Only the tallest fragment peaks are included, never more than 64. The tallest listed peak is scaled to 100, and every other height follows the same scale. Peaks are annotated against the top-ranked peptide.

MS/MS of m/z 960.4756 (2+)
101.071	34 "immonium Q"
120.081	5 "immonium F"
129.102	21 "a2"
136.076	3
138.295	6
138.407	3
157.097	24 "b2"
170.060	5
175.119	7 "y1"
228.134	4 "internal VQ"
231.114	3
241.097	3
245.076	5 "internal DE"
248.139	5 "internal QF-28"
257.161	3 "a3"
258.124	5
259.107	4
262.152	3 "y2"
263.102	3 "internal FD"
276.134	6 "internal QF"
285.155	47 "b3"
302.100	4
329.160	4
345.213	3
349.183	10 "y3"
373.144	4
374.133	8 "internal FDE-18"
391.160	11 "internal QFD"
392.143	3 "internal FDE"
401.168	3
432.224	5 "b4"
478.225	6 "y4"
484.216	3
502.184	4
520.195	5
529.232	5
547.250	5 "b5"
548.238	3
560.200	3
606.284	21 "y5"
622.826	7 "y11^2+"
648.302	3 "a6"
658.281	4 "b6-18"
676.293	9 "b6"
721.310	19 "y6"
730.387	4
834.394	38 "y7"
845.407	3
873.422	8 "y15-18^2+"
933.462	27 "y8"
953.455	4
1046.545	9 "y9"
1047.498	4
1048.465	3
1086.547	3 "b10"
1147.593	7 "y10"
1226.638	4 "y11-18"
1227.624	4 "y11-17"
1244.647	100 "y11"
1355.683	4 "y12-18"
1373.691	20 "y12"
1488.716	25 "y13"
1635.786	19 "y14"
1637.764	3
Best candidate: GVQFDEPTLVLDQESSR
Conf.: 0.99
PTMs: none
Elemental formula: C82H130N22O31
Precursor error: +4.9 ppm
Backbone bonds with an ion: 15 of 16
Measured neutral mass: 1918.937 Da
Peptide ends: one end was not made by the enzyme
Order not shown by the fragments: G1-V2

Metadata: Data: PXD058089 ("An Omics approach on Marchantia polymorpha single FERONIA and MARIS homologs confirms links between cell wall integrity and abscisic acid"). Biological source: Marchantia polymorpha. Conditions of this sample: run type: fraction series; material: thallus with rhizoids; pooled conditions: Tak-1, Tak-2, Mpfer-1, Mpmri-1; extract: strong cation exchange fractionation; fraction: SCX fraction 5. Proteolytic enzyme: trypsin. Setup: Q Exactive Plus, HCD.